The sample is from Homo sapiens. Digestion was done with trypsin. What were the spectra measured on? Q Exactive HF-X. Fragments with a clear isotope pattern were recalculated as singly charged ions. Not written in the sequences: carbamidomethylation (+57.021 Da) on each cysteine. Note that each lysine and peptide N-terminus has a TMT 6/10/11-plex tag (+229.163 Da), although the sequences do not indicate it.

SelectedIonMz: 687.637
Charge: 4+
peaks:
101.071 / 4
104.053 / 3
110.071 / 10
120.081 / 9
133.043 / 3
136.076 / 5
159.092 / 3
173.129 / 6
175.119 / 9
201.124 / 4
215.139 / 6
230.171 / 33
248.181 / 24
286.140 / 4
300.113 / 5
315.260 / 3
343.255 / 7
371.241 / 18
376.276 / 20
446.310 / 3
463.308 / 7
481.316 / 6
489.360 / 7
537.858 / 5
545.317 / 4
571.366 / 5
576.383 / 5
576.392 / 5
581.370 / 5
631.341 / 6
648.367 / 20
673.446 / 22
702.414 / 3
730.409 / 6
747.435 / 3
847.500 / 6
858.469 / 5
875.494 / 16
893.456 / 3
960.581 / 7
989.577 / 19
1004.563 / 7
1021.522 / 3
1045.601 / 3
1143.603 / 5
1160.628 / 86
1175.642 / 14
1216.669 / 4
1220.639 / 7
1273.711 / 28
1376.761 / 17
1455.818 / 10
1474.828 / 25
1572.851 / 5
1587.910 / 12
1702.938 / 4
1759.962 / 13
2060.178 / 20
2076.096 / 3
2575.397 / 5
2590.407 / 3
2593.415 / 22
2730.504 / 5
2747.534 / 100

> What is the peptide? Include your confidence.
  FRDVQIGDIVTVGECRPLSK (99%)

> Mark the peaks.
imm. Q at 101.071, imm. F at 120.081, imm. C(cam) at 133.043, internal VT-CO at 173.129, internal VT at 201.124, whole tag at 230.171, internal IGD at 286.140, y1 at 376.276, y2 at 463.308, y3 at 576.392, b3-NH3 at 631.341, b3 at 648.367, y4 at 673.446, b4-NH3 at 730.409, b4 at 747.435, a5 at 847.500, b5-NH3 at 858.469, b5 at 875.494, y6 at 989.577, b7 at 1045.601, b8-NH3 at 1143.603, b8 at 1160.628, y8 at 1175.642, b9 at 1273.711, b11-H2O at 1455.818, y11 at 1474.828, y12 at 1587.910, y13 at 1702.938, y14 at 1759.962, p at 2747.534